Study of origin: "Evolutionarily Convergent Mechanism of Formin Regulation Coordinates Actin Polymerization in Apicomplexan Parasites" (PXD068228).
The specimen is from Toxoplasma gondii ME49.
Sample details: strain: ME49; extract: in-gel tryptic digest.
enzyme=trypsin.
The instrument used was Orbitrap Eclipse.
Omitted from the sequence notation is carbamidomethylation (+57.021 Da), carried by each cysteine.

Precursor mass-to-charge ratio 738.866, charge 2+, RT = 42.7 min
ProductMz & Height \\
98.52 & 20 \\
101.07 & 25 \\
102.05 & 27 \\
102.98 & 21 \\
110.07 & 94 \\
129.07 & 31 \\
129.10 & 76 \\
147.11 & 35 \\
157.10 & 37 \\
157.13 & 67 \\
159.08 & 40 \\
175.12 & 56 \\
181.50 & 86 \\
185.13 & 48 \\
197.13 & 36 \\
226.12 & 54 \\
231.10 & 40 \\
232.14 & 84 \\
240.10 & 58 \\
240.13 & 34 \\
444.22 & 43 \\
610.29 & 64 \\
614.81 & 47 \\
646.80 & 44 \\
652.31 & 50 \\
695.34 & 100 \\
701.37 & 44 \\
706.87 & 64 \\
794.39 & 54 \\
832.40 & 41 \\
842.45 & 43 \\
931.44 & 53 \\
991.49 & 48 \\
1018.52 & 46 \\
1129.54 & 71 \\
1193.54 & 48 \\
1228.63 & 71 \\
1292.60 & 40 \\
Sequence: AIVDM[Oxidation]VMEKPDGR (prob. 98%)
Cleavages seen: 7 of 12; Protein match: Eukaryotic translation initiation factor 3 subunit 7, putative (TGME49_317720, A0A125YUR1); Protein positions: 550-562; Order not shown by the fragments: A1-I2, D4-V6, E8-K9, P10-D11
Fragment annotation:
102.05: imm. E
157.13: a2+
175.12: y1+
185.13: b2+
232.14: y2+
444.22: y4+
614.81: y11-CH4SO++
646.80: y11++
701.37: y6+
832.40: y7+
1129.54: y10-CH4SO+
1193.54: y10+
1292.60: y11+